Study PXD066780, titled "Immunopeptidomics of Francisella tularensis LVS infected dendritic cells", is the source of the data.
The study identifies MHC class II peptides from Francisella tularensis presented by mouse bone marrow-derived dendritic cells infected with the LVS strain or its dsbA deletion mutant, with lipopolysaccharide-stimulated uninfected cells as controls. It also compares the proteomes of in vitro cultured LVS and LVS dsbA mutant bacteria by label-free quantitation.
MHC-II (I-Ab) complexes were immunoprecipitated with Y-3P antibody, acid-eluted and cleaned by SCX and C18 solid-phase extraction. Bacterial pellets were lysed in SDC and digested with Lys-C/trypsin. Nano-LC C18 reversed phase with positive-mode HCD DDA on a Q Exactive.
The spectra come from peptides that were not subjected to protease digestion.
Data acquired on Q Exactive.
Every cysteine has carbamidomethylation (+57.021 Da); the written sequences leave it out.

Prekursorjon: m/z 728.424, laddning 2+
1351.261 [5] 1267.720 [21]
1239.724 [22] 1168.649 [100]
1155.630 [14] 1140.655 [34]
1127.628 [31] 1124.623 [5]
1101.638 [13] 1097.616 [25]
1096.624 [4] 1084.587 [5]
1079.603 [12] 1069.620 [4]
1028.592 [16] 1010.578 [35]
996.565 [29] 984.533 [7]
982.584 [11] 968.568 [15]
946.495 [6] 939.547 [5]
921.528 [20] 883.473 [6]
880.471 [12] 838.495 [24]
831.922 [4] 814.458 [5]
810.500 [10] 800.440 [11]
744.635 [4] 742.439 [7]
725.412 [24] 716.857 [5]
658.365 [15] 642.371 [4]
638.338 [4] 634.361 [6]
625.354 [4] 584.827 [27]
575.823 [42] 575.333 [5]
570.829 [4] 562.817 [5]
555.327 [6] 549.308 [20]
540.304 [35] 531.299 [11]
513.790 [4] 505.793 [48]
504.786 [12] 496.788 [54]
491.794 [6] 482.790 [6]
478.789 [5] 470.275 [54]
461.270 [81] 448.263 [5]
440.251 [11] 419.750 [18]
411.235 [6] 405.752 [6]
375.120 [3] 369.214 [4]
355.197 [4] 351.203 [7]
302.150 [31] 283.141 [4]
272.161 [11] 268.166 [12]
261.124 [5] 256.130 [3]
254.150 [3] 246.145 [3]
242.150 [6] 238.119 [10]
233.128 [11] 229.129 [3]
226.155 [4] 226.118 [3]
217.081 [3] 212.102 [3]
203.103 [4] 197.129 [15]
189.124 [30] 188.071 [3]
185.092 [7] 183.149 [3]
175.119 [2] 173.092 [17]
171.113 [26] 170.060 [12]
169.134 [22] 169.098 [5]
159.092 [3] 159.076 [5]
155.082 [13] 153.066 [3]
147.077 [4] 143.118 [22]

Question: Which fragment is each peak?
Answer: 189.124 [y2 +AV] | 1101.638 [y11] | 159.076 [b2 +AS] | 256.130 [b3 +P] | 355.197 [b4 +V] | 658.365 [b6 +FR] | 883.473 [b9 +APG] | 996.565 [b10 +L] | 1097.616 [b11 +T] | 549.308 [b11(2+)] | 1168.649 [b12 +A] | 584.827 [b12(2+)] | 1267.720 [b13 +V] | 634.361 [b13(2+)] | 171.113 [y2-H2O] | 238.119 [b3-H2O] | 1079.603 [b11-H2O] | 540.304 [b11-H2O(2+)] | 575.823 [b12-H2O(2+)] | 625.354 [b13-H2O(2+)] | 968.568 [a10] | 1069.620 [a11] | 1140.655 [a12] | 1239.724 [a13] | 226.118 [internal APG] | 242.150 [internal AVA] | 254.150 [internal GLT-H2O] | 268.166 [internal PGL] | 272.161 [internal GLT] | 369.214 [internal PGLT] | 440.251 [internal PGLTA]

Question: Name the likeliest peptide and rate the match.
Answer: ASPVFRAPGLTAVAV - 99%

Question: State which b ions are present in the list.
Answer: b2, b3, b4, b6, b9, b10, b11, b12 and b13.